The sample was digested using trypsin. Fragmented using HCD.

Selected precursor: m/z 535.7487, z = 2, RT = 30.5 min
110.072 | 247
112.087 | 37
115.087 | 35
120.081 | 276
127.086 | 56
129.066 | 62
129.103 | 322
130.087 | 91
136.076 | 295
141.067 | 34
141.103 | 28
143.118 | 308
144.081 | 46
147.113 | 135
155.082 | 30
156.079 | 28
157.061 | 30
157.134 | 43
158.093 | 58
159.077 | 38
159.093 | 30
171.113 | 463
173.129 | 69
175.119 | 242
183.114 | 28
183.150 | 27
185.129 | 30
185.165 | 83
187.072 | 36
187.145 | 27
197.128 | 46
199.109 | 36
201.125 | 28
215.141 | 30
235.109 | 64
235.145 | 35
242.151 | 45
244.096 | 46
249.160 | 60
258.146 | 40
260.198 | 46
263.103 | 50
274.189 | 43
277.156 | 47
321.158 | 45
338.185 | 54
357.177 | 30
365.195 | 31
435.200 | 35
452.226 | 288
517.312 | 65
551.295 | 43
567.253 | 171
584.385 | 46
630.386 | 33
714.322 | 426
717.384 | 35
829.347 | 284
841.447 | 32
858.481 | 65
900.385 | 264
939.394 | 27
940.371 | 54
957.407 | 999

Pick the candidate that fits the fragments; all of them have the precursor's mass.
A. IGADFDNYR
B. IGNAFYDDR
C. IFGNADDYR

A

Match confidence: 99%
Identified fragments:
112.09  R-17 immonium
120.08  F immonium
129.07  int(GA)
136.08  Y immonium
143.12  a2
158.09  y1-17
159.08  int(AD-28)
171.11  b2
175.12  y1
187.07  int(AD)
235.11  int(DF-28)
242.15  b3
263.10  int(DF)
321.16  y2-17
338.19  y2
357.18  b4
435.20  y3-17
452.23  y3
567.25  y4
714.32  y5
829.35  y6
900.39  y7
939.39  y8-18
957.41  y8